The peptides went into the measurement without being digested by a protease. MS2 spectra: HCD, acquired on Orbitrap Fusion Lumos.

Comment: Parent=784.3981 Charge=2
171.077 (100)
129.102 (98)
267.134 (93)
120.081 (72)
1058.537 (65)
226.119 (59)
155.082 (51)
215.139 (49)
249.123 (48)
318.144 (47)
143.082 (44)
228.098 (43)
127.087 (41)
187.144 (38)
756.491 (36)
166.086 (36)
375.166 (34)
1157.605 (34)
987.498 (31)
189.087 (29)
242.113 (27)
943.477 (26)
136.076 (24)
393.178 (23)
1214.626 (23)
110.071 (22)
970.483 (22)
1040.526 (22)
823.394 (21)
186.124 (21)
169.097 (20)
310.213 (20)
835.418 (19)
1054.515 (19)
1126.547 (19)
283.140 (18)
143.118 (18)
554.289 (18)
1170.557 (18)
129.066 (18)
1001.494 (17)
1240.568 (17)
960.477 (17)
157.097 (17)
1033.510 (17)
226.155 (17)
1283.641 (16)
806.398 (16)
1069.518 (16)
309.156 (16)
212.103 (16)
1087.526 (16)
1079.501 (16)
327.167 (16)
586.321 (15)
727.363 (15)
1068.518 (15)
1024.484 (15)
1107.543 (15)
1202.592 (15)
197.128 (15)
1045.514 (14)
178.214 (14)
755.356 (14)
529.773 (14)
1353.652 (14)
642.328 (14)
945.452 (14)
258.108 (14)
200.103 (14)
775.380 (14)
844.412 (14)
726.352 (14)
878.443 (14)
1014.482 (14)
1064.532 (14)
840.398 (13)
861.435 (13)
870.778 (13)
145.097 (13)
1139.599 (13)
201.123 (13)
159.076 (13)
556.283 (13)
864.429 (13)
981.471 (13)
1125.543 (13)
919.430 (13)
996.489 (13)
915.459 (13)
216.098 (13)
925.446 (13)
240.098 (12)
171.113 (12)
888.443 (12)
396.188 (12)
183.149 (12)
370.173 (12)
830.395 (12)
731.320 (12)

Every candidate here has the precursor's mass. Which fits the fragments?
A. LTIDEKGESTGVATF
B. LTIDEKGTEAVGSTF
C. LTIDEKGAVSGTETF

Pick B, LTIDEKGTEAVGSTF.

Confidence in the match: 0.99
Fragment annotation: 267.13 -> y2; 120.08 -> imm(F); 1058.54 -> b10; 215.14 -> b2; 249.12 -> y2-18; 187.14 -> a2; 166.09 -> y1; 1157.61 -> b11; 987.50 -> b9; 393.18 -> y4-18; 1214.63 -> b12; 1040.53 -> b10-18; 310.21 -> b3-18; 1240.57 -> y12; 1283.64 -> b13-18; 197.13 -> b2-18; 529.77 -> b10(2+); 1353.65 -> y13; 642.33 -> b13-18(2+); 1139.60 -> b11-18; 1125.54 -> y11